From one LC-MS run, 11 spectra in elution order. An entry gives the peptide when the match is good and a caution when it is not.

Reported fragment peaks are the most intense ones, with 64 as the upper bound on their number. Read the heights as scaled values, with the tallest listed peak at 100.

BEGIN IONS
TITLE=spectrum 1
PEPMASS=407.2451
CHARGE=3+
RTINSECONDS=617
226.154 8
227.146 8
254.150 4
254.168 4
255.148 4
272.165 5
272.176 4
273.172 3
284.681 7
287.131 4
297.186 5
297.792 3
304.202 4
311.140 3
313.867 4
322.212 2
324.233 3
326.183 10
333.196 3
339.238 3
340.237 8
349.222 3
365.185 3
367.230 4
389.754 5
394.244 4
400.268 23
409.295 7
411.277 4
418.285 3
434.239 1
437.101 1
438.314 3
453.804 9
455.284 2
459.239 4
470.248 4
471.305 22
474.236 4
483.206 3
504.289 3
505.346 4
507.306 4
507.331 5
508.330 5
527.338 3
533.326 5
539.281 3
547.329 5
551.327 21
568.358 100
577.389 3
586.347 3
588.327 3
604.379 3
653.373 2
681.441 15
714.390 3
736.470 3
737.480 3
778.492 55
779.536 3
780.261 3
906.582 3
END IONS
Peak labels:
* 272.18 = y2
* 400.27 = y3
* 471.31 = y4
* 568.36 = y5
* 284.68 = y5++
* 681.44 = y6
* 778.49 = y7
* 389.75 = y7++
* 906.58 = y8
* 453.80 = y8++
* 539.28 = b5
* 255.15 = y2-NH3
* 551.33 = y5-NH3
* 226.15 = internal PK
* 339.24 = internal KPI
* 394.24 = internal PAKP
* 507.33 = internal PIPAK
* 604.38 = internal PKPIPA
Best candidate: SEPKPIPAKPR - high, 99%
Modifications: none
Cleavages seen: 7 of 10
Protein: MutT/nudix family protein (BruAb2_0617, Q578A6)
Measured neutral mass: 1218.713 Da

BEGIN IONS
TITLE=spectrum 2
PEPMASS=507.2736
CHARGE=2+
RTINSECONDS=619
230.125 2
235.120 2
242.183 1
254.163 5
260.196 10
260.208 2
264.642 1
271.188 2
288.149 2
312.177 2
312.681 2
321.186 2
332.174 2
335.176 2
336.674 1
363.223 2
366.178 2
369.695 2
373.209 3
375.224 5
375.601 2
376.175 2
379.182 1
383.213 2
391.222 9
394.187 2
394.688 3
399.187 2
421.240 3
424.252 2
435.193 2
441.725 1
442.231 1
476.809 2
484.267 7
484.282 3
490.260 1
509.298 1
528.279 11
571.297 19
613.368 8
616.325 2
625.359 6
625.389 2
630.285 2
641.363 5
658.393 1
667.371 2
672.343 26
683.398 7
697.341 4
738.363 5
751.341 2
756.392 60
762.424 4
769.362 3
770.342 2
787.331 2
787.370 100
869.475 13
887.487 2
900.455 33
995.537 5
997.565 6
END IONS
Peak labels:
* 312.18 = y2
* 383.21 = y3
* 484.27 = y4
* 571.30 = y5
* 672.34 = y6
* 336.67 = y6++
* 787.37 = y7
* 394.19 = y7++
* 900.46 = y8
* 769.36 = y7-H2O
* 770.34 = y7-NH3
* 441.73 = y8-H2O++
* 442.23 = y8-H2O++ M+1
Best candidate: IIDTSTAHR - high, 99%
Modifications: none
Cleavages seen: 7 of 8
Protein: N-acetyl-gamma-glutamyl-phosphate reductase (argC, Q57DW4)
Measured neutral mass: 1012.533 Da

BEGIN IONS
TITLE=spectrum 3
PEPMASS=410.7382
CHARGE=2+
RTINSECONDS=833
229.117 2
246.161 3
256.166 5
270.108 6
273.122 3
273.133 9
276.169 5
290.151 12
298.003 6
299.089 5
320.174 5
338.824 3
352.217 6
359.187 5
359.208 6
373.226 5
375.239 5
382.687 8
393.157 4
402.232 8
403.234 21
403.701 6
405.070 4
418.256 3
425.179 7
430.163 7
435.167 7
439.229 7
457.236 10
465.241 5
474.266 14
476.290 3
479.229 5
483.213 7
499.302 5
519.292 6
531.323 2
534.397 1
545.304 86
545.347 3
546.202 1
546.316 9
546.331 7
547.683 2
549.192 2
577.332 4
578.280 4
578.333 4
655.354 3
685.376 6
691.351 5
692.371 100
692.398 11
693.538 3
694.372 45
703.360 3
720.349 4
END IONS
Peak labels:
* 290.15 = y2
* 403.23 = y3
* 474.27 = y4
* 545.30 = y5
* 692.37 = y6
* 276.17 = b2
* 531.32 = b5
* 273.12 = y2-NH3
* 457.24 = y4-NH3
* 229.12 = internal ID
* 256.17 = internal AAI
Best candidate: KFAAIDR - high, 99%
Modifications: none
Cleavages seen: 5 of 6
Protein: Outer membrane protein assembly factor BamD (comL, Q57C87)
Measured neutral mass: 819.462 Da

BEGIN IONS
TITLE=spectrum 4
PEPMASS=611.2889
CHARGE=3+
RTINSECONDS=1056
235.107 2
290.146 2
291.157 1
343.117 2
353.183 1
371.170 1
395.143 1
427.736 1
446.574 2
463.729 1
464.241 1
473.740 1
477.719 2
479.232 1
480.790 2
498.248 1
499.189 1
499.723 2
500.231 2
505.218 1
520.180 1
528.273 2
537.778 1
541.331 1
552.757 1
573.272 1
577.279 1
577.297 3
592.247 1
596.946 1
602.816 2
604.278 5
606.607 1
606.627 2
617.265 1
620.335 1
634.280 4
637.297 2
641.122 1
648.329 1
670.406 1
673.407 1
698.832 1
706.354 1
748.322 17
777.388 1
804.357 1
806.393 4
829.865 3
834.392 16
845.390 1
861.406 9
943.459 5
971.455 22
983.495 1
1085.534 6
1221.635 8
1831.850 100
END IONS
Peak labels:
* 290.15 = y2
* 634.28 = y5
* 748.32 = y6
* 861.41 = y7
* 577.30 = b5
* 648.33 = b6
* 353.18 = b7++
* 834.39 = b8
* 971.46 = b9
* 829.87 = y15-NH3++
* 477.72 = b9-NH3++
* 698.83 = b13-NH3++
* 620.34 = a6
* 806.39 = a8
* 943.46 = a9
* 1831.85 = prec
Best candidate: RAAMFAGEHINNTEDR - high, 99%
Modifications: none
Cleavages seen: 8 of 15
Protein: Glucose-6-phosphate isomerase (pgi, Q57F73)
Measured neutral mass: 1830.845 Da

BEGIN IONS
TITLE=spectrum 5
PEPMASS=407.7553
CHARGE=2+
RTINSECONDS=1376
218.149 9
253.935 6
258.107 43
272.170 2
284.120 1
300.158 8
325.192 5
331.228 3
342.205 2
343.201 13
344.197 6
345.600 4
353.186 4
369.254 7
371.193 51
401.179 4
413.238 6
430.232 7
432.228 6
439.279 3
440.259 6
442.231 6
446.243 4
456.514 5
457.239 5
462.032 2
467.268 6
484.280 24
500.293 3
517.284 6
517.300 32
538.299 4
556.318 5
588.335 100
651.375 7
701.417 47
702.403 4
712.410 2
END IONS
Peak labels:
* 218.15 = y2
* 331.23 = y3
* 517.30 = y5
* 588.34 = y6
* 701.42 = y7
* 369.25 = b4
* 484.28 = b5
* 342.21 = y7-H2O++
* 258.11 = internal AAD
* 300.16 = internal ADI
* 371.19 = internal LAAD
Best candidate: ILAADIAK - high, 99%
Modifications: none
Cleavages seen: 6 of 7
Protein: High-affinity zinc uptake system protein ZnuA (znuA, Q576K1)
Measured neutral mass: 813.496 Da

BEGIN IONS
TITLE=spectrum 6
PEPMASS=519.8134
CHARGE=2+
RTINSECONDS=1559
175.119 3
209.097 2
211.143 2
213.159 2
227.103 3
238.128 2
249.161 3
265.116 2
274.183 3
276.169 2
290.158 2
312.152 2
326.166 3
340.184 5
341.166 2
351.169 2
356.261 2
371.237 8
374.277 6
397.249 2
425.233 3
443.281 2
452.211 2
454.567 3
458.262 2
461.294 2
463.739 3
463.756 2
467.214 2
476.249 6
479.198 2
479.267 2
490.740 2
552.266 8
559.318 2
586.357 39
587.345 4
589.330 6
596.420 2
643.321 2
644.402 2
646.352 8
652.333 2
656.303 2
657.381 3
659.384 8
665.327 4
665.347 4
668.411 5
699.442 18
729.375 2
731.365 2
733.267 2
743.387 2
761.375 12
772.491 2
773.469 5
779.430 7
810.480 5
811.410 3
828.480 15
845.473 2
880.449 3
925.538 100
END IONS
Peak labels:
* 374.28 = y3
* 586.36 = y5
* 699.44 = y6
* 828.48 = y7
* 925.54 = y8
* 211.14 = b2
* 340.18 = b3
* 665.35 = b6
* 810.48 = y7-H2O
* 227.10 = internal PE
* 552.27 = internal PELPD
Best candidate: LPELPDVKK - high, 99%
Modifications: none
Cleavages seen: 5 of 8
Protein: Aspartyl/glutamyl-tRNA(Asn/Gln) amidotransferase subunit B (gatB, Q57DK8)
Measured neutral mass: 1037.612 Da
Further peaks fit a co-eluting peptide: YLDGLTAER, charge 2, m/z 519.27; its peaks: y1 175.12, y4 476.25, y5 589.33, y6 646.35, y7 761.38

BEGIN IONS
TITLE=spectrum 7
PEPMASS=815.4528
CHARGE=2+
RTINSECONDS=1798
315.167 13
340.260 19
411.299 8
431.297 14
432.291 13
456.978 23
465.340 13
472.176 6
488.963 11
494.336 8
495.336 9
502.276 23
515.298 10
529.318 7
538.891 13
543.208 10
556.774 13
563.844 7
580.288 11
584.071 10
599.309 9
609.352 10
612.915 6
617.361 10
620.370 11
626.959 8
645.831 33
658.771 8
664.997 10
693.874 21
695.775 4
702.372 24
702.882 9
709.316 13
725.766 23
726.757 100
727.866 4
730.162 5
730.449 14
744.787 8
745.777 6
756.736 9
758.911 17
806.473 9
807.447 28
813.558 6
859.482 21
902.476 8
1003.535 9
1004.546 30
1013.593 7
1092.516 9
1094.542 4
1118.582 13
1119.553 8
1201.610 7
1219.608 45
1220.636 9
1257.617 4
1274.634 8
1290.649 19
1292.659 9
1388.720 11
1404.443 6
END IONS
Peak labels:
* 431.30 = y4
* 617.36 = y6
* 730.45 = y7
* 859.48 = y8
* 1003.54 = y10
* 502.28 = y10++
* 1118.58 = y11
* 1219.61 = y12
* 1290.65 = y13
* 645.83 = y13++
* 702.37 = y14++
* 758.91 = y15++
* 340.26 = b3
* 411.30 = b4
* 1201.61 = y12-H2O
* 494.34 = b5-H2O
* 609.35 = b6-H2O
* 315.17 = internal ADK
Best candidate: ILIATDGSELADKGVK - high, 99%
Modifications: none
Cleavages seen: 10 of 15
Protein: Universal stress protein (BruAb1_1942, Q57AT6)
Measured neutral mass: 1628.891 Da

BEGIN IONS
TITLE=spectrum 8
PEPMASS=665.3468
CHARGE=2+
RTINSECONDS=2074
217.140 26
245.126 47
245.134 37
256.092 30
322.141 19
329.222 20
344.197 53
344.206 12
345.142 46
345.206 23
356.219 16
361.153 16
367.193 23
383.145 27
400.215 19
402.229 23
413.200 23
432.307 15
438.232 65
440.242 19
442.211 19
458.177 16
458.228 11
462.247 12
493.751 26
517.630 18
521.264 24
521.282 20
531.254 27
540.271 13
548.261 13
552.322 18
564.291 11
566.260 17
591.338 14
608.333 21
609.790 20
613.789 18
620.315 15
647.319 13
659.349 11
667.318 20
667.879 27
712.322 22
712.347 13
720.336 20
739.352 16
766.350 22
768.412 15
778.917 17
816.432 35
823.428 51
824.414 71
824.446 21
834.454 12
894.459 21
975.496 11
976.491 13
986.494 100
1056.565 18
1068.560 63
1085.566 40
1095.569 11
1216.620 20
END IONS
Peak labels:
* 367.19 = y3
* 438.23 = y4
* 608.33 = y6
* 823.43 = y9
* 986.49 = y10
* 493.75 = y10++
* 1085.57 = y11
* 1216.62 = y12
* 245.13 = b2
* 344.20 = b3
* 564.29 = b5
* 647.32 = b6-H2O
* 217.14 = a2
* 322.14 = internal YGT
Best candidate: LMVYGTGGLAYGK - high, 99%
Modifications: none
Cleavages seen: 8 of 12
Protein: Omp31-1, outer membrane protein, 31 kDa (omp31-1, F8WJS1)
Measured neutral mass: 1328.679 Da

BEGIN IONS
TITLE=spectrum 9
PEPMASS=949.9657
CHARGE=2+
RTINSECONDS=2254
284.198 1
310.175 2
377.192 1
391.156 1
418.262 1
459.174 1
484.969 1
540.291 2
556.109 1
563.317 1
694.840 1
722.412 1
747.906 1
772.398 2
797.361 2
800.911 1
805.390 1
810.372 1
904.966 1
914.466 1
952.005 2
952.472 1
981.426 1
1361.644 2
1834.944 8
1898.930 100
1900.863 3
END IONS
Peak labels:
* 310.18 = y2
* 722.41 = y6
* 1361.64 = b13
* 1898.93 = prec
Best candidate: M[Oxidation]RGELPSGFDAAIVEYK - low, 60%
Measured neutral mass: 1897.917 Da

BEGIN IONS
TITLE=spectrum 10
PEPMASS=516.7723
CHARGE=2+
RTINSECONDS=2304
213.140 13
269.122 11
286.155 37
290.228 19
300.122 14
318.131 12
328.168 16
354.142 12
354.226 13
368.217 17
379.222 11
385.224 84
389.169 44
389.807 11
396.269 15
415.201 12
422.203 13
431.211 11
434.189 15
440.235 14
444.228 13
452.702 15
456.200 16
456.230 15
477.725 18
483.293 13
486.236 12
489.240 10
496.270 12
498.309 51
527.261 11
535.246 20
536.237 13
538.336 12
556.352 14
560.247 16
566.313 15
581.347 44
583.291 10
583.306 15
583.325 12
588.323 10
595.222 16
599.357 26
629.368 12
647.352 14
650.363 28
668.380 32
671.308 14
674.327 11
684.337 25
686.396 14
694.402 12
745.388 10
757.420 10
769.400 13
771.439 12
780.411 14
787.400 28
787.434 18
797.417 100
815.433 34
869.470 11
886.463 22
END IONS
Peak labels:
* 434.19 = y5
* 286.16 = b2
* 385.22 = b3
* 498.31 = b4
* 599.36 = b5
* 815.43 = b7
* 886.46 = b8
* 581.35 = b5-H2O
* 668.38 = b6-H2O
* 797.42 = b7-H2O
* 787.43 = a7
* 300.12 = internal TSE-H2O
* 318.13 = internal TSE
* 389.17 = internal TSEA
* 431.21 = internal LTSE
Best candidate: WVVLTSEAAG - high, 99%
Modifications: none
Cleavages seen: 6 of 9
Protein: Small ribosomal subunit protein uS17 (rpsQ, Q57CR7)
Measured neutral mass: 1031.530 Da

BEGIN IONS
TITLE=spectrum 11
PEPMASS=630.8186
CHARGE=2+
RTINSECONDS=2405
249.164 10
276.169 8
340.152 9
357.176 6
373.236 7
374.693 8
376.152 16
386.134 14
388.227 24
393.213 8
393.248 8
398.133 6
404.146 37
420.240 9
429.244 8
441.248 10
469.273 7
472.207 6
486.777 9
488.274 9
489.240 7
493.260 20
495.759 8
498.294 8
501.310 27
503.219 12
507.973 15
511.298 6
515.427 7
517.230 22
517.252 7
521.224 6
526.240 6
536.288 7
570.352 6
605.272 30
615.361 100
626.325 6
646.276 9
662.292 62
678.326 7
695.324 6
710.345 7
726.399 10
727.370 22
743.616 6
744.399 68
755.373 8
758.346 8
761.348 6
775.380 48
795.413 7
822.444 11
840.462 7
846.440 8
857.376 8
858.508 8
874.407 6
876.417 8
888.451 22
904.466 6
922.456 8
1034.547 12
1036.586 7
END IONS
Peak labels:
* 388.23 = y3
* 501.31 = y4
* 615.36 = y5
* 744.40 = y6
* 429.24 = y7++
* 404.15 = b3
* 517.23 = b4
* 646.28 = b5
* 726.40 = y6-H2O
* 727.37 = y6-NH3
* 840.46 = y7-NH3
* 420.24 = y7-H2O++
* 386.13 = b3-H2O
* 376.15 = a3
* 357.18 = internal LEN
* 441.25 = internal NIVN
Best candidate: [Gln->pyro-Glu]-QEYLENIVNR - high, 99%
Modifications: cyclisation to pyroglutamate on the N-terminus
Cleavages seen: 5 of 9
Protein: Xylose isomerase (xylA, Q57EI4)
Measured neutral mass: 1259.623 Da

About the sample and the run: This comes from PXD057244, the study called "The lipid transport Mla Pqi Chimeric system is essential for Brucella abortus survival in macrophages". This one is from Brucella abortus. The study characterises Mpc, a lipid transport complex with homology to the Mla and Pqi systems, in Brucella abortus, looking at its roles in envelope stress tolerance, macrophage survival and outer membrane vesicle lipid composition. This proteomics dataset is a Strep-tag pull-down of MpcA from a strain carrying chromosomal MpcA-StrepTag, used to identify its interaction partners. The digestion used trypsin. The instrument in this experiment was timsTOF Pro.